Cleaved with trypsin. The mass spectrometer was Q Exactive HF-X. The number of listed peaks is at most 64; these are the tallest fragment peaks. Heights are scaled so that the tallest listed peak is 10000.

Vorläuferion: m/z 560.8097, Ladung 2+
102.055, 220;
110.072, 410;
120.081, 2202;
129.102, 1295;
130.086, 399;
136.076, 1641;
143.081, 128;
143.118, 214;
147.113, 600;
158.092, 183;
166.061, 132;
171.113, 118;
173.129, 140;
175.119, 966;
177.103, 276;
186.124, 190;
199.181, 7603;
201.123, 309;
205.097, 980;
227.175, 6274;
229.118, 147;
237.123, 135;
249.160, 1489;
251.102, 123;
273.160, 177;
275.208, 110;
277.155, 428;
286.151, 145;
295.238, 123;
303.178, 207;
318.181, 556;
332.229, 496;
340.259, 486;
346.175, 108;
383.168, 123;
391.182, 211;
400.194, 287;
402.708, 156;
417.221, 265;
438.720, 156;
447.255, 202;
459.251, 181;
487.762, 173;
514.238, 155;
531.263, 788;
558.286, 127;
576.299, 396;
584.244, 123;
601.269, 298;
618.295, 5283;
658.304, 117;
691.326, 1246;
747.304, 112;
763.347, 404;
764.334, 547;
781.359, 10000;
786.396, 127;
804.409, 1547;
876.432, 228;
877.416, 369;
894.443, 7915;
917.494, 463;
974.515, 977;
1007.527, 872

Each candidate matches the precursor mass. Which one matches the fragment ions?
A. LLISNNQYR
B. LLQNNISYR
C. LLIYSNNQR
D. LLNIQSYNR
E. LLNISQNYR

Pick C, LLIYSNNQR. The number of matched b and y ions is 7 for A, 4 for B, 11 for C, 4 for D and 4 for E.

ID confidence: very high
Labelled peaks: 136.076 -> imm Y, 158.092 -> y1-NH3+, 175.119 -> y1+, 199.181 -> a2+, 227.175 -> b2+, 249.160 -> internal IY-CO, 251.102 -> internal YS, 277.155 -> internal IY, 286.151 -> y2-NH3+, 303.178 -> y2+, 340.259 -> b3+, 391.182 -> y6++, 400.194 -> y3-NH3+, 417.221 -> y3+, 438.720 -> y7-H2O++, 514.238 -> y4-NH3+, 531.263 -> y4+, 601.269 -> y5-NH3+, 618.295 -> y5+, 763.347 -> y6-H2O+, 764.334 -> y6-NH3+, 781.359 -> y6+, 876.432 -> y7-H2O+, 877.416 -> y7-NH3+, 894.443 -> y7+, 1007.527 -> y8+